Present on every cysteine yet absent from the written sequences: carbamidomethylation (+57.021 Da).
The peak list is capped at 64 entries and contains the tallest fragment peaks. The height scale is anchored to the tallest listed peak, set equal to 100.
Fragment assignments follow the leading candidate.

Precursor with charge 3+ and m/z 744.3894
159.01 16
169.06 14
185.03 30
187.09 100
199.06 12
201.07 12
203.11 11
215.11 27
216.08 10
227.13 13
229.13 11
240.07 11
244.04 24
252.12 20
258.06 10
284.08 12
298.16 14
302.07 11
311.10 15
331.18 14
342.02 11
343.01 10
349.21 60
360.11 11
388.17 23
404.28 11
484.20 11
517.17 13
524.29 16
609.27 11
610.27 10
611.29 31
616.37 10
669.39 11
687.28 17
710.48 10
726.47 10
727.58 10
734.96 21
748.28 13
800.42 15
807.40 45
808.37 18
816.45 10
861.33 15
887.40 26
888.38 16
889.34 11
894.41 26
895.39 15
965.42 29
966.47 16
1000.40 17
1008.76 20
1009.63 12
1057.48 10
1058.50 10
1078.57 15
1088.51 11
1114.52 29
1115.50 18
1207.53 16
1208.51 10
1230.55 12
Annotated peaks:
m/z 185.03: y1 +R[Label:13C(6)15N(4)]
m/z 298.16: y2 +L
m/z 524.29: y4 +PE
m/z 611.29: y5 +S
m/z 710.48: y6 +V
m/z 807.40: y7 +P
m/z 404.28: y7^2+
m/z 894.41: y8 +S
m/z 1078.57: y10 +LA
m/z 1207.53: y11 +E
m/z 215.11: b2 +TL
m/z 302.07: b3 +S
m/z 669.39: b12^2+
m/z 284.08: b3-H2O
m/z 187.09: a2
m/z 965.42: y9 or y17^2+
m/z 808.37: y7 iso1
m/z 895.39: y8 iso1
m/z 1208.51: y11 iso1
Putative peptide: TLSDVEDQK[Label:13C(6)15N(2)]ELASPVSPELR[Label:13C(6)15N(4)]
Confidence: almost certain
Modified residues: a heavy SILAC label on K9 and a heavy SILAC label on R20; Explained intensity: 40%; Backbone bonds with an ion: 11 of 19; Organism: Homo sapiens; Precursor neutral mass: 2230.146 Da; Order not shown by the fragments: T1-L2, D4-K9, L11-A12, P17-E18

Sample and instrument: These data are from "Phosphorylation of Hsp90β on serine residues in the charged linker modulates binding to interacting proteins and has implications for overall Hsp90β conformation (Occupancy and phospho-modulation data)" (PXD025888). Species of origin: Homo sapiens. Which instrument? Orbitrap Fusion. Fragment masses are of low resolution, good to about 0.5 m/z.